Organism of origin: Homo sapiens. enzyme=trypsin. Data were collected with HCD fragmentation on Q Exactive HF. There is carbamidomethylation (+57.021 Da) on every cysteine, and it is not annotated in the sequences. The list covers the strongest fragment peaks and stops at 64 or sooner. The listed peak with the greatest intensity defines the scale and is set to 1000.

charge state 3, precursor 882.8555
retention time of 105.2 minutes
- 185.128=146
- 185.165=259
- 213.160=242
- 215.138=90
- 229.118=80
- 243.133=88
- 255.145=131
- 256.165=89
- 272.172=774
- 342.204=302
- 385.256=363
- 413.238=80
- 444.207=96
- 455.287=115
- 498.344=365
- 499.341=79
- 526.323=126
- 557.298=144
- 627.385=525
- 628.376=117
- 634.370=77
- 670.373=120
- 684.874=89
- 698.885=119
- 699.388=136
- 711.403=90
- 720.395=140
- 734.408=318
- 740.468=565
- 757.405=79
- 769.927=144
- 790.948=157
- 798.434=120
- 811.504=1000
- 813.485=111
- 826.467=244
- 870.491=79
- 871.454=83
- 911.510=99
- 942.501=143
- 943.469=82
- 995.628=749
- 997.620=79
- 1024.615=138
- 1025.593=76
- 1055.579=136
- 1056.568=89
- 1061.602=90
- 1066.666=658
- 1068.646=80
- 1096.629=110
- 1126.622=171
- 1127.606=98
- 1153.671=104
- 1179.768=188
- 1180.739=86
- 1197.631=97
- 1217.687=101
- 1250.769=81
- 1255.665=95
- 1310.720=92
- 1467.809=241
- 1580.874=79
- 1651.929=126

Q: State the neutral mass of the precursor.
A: The value is 2645.545 Da, the product of (m/z − 1.00728) and 3.

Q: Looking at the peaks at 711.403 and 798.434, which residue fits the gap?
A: Gap: 87.031 | Match: serine (S) | Residue mass: 87.032

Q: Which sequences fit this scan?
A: LVELAGQSLLKDEALAIAALELLPR (confidence 0.99)

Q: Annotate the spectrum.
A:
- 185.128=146 [int. LA]
- 185.165=259 [a2]
- 213.160=242 [b2]
- 215.138=90 [int. EL-28]
- 229.118=80 [int. VE]
- 243.133=88 [int. EL]
- 255.145=131 [y2-17]
- 256.165=89 [int. ALA]
- 272.172=774 [y2]
- 342.204=302 [b3]
- 385.256=363 [y3]
- 413.238=80 [int. VELA]
- 444.207=96 [int. KDEA]
- 455.287=115 [b4]
- 498.344=365 [y4]
- 499.341=79 [?]
- 526.323=126 [b5]
- 557.298=144 [?]
- 627.385=525 [y5]
- 628.376=117 [?]
- 634.370=77 [b12^2+]
- 670.373=120 [?]
- 684.874=89 [?]
- 698.885=119 [b13^2+]
- 699.388=136 [b13^2+ isotope]
- 711.403=90 [b7]
- 720.395=140 [?]
- 734.408=318 [b14^2+]
- 740.468=565 [y6]
- 757.405=79 [?]
- 769.927=144 [?]
- 790.948=157 [b15^2+]
- 798.434=120 [b8]
- 811.504=1000 [y7]
- 813.485=111 [?]
- 826.467=244 [b16^2+]
- 870.491=79 [?]
- 871.454=83 [?]
- 911.510=99 [b9]
- 942.501=143 [?]
- 943.469=82 [?]
- 995.628=749 [y9]
- 997.620=79 [?]
- 1024.615=138 [b10]
- 1025.593=76 [?]
- 1055.579=136 [?]
- 1056.568=89 [?]
- 1061.602=90 [?]
- 1066.666=658 [y10]
- 1068.646=80 [?]
- 1096.629=110 [y21^2+]
- 1126.622=171 [?]
- 1127.606=98 [?]
- 1153.671=104 [?]
- 1179.768=188 [?]
- 1180.739=86 [?]
- 1197.631=97 [?]
- 1217.687=101 [y23^2+]
- 1250.769=81 [y12]
- 1255.665=95 [?]
- 1310.720=92 [?]
- 1467.809=241 [b14]
- 1580.874=79 [b15]
- 1651.929=126 [b16]

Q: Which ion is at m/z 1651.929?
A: The m/z 1651.929 peak is b16, meaning the first 16 residues (LVELAGQSLLKDEALA), charge 1+.